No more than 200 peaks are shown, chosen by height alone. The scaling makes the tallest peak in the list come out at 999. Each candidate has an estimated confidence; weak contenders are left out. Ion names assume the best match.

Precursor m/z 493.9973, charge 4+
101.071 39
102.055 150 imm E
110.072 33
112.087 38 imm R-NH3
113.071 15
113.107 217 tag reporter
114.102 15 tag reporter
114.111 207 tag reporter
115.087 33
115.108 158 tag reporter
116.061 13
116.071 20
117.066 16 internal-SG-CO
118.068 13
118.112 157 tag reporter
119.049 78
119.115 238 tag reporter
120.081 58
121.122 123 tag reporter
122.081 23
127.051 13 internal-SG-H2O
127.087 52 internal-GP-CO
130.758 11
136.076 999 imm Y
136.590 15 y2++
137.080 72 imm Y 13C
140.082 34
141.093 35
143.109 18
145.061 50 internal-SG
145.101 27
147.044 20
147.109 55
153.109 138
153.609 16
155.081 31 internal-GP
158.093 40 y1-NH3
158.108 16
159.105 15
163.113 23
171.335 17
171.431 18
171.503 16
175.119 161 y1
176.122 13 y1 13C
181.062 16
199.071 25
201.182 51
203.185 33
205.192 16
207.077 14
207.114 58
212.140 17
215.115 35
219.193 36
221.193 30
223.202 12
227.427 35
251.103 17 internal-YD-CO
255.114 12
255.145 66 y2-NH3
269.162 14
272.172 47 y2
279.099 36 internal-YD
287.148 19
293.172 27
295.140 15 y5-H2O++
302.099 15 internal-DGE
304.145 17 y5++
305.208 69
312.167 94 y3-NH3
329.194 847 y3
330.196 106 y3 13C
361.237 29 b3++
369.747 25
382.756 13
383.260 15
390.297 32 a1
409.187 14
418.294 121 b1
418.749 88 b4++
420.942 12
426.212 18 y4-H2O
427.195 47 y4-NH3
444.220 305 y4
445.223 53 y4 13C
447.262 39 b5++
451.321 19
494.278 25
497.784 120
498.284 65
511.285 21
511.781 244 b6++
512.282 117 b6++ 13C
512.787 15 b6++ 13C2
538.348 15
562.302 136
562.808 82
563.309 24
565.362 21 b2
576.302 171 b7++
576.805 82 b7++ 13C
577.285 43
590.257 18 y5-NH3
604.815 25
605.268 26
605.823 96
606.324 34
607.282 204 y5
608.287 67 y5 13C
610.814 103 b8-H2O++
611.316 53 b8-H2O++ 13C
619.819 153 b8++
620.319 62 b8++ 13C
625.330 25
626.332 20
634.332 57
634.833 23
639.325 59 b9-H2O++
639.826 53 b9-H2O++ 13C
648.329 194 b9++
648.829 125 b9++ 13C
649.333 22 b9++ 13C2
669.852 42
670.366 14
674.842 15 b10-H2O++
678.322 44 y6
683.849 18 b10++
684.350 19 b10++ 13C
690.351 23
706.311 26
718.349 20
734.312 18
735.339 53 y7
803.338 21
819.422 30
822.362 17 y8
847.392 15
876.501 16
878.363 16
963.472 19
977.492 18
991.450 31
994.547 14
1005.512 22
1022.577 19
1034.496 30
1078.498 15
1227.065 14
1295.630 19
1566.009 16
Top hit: (+304.21)-IFRDGEESGAYDGPR
Certainty: very high
Alternative assignments: nothing close
Molecular formula: C78[13C]7H129N24[15N]O29 | Calculated monoisotopic mass: 1971.9593 Da | Precursor mass error: +0.4 ppm | Bond coverage: 14 of 14 | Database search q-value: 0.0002 | Organism: Capra hircus | Precursor neutral mass: 1971.960 Da | Stretches of unproven order: none

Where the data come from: The biological source of the sample is Capra hircus. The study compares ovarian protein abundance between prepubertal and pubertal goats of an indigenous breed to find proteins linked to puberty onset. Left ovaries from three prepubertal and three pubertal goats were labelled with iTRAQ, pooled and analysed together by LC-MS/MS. Sample details: strain: Anhui white goat; material: ovary; itraq mix: prepubertal and pubertal ovaries. The protease here was trypsin. What were the spectra measured on? Q Exactive HF.